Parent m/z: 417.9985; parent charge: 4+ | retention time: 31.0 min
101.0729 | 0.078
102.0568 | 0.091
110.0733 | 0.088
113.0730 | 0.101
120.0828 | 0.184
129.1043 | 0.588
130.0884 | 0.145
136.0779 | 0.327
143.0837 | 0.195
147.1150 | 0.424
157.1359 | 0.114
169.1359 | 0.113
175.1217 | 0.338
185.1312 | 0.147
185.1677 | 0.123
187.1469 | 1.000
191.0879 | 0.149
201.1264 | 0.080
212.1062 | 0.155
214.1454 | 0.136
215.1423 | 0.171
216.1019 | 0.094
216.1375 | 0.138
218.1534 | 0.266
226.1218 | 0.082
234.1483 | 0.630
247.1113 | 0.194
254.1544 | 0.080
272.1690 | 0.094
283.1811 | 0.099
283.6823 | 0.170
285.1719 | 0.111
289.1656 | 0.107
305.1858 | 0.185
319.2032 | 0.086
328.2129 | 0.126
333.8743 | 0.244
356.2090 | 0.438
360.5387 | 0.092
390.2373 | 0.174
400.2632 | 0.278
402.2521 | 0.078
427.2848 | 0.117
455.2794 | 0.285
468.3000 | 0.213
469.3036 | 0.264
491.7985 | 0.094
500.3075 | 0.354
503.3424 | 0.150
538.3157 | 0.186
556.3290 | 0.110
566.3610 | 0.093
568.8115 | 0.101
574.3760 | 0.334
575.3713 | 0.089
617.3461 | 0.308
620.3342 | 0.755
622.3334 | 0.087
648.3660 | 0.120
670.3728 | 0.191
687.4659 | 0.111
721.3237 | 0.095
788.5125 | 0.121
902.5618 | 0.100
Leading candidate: RQAVTNPNTIASIKR - 0.99
Modified residues: none
Calculated monoisotopic mass: 1667.9431 Da
Precursor error: +13.0 ppm
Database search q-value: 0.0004
Residues the ladder does not order: R1-Q2, S12-K14
Assigned peaks:
- immonium Q, 101.0729
- y1, 175.1217
- b2, 285.1719
- a3, 328.2129
- y9+++, 333.8743
- b3, 356.2090
- int. ASIK, 400.2632
- a4, 427.2848
- b4, 455.2794
- y9-NH3++, 491.7985
- y9++, 500.3075
- y4, 503.3424
- b5-H2O, 538.3157
- b5, 556.3290
- y5, 574.3760
- b6, 670.3728
- y6, 687.4659
- y7, 788.5125
- y8, 902.5618

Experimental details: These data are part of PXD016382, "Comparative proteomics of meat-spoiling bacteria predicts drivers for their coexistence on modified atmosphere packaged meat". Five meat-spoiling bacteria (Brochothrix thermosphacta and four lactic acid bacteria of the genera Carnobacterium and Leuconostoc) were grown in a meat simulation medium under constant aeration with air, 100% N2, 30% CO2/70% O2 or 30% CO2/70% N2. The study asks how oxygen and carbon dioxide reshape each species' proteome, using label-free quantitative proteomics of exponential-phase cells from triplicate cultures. Digestion of the proteins employed trypsin. Precursors were fragmented using HCD; instrument: Q Exactive HF-X.